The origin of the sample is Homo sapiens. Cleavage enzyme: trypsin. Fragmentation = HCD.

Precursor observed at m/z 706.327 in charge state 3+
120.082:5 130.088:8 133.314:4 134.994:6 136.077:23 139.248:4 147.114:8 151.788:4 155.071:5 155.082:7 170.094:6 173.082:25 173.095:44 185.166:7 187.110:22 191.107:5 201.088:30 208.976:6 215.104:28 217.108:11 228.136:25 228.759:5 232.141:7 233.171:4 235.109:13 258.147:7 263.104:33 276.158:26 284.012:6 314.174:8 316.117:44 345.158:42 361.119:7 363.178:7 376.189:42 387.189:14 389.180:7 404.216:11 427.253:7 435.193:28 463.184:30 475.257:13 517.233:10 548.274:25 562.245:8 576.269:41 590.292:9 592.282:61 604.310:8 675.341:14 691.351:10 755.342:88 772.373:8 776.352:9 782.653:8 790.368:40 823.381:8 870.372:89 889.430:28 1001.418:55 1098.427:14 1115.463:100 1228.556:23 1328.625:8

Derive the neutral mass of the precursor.
Neutral mass: 2115.959 Da; formula: (m/z − 1.00728) × 3.

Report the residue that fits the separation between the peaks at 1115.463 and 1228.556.
With a residue mass of 113.084, leucine or isoleucine (L/I) matches the gap of 113.093.

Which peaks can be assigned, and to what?
1115.463 is y9, 870.372 is y7, 755.342 is y6, 592.282 is y5, 1001.418 is y8, 173.095 is a2, 316.117 is b3, 376.189 is int(DFI), 576.269 is b5, 790.368 is b7, 263.104 is int(DF), 463.184 is b4, 201.088 is b2, 435.193 is a4, 889.430 is b8, 215.104 is int(VD), 276.158 is y2, 228.136 is int(IN), 548.274 is a5, 136.077 is imm. Y, 1228.556 is y10, 187.110 is int(VD-CO), 387.189 is y3-NH3, 1098.427 is y9-NH3, 675.341 is b6, 235.109 is int(DF-CO), 475.257 is int(DFIV), 404.216 is y3, 314.174 is int(VDV), 147.114 is y1, 130.088 is y1-NH3, 258.147 is y2-H2O, 361.119 is int(NMD), 120.082 is imm. F

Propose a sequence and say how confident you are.
1. AEDFIVDVINMDYGMQEK (secure, 99%)